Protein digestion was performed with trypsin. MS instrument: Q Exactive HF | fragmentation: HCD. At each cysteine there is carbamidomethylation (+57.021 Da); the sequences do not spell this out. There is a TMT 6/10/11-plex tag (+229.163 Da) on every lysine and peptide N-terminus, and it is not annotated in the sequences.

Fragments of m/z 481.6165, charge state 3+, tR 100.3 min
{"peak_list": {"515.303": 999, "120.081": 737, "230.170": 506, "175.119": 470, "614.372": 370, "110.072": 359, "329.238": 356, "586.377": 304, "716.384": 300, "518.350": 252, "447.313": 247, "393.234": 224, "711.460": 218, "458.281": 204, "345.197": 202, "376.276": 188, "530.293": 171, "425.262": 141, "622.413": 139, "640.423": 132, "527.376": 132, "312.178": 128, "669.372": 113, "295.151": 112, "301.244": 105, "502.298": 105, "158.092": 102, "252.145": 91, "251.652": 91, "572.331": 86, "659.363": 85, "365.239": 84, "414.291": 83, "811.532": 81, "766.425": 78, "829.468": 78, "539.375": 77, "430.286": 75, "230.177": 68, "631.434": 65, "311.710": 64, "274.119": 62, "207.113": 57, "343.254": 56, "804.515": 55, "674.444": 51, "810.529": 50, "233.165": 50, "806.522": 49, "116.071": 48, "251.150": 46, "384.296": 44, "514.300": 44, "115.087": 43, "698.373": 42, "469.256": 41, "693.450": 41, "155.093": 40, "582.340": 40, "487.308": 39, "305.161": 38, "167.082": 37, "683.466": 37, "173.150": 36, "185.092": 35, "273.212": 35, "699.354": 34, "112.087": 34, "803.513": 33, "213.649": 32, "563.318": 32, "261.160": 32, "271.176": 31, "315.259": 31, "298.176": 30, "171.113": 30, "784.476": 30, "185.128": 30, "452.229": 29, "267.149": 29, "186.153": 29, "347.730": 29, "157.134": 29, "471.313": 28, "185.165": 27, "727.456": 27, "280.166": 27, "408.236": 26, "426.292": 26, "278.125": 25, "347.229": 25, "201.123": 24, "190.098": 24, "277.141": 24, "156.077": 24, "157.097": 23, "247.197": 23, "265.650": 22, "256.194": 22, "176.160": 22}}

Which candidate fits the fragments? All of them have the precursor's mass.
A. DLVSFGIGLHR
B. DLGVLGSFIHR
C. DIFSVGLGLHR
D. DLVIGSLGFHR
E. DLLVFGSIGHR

Best fit: B
Totals of matched b and y ions: 5 for A, 13 for B, 5 for C, 6 for D and 4 for E.

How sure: high, 99%
Peak identities: 175.119 y1, 312.178 y2, 425.262 y3, 572.331 y4, 659.363 y5, 716.384 y6, 829.468 y7, 345.197 b1, 458.281 b2, 515.303 b3, 614.372 b4, 727.456 b5, 784.476 b6, 158.092 y1-NH3, 295.151 y2-NH3, 408.236 y3-NH3, 698.373 y6-H2O, 699.354 y6-NH3, 430.286 a2, 487.308 a3, 586.377 a4, 157.097 int(GV), 171.113 int(LG), 233.165 int(FI-CO), 251.150 int(IH), 261.160 int(FI), 110.072 Imm-H, 112.087 Imm-R-NH3, 120.081 Imm-F, 230.170 intact tag
Likely also present: VPITAVIAAK (3+, m/z 480.99): 376.276 y1, 426.292 b2, 447.313 y2, 518.350 y3, 539.375 b3, 631.434 y4, 640.423 b4, 711.460 b5, 810.529 b6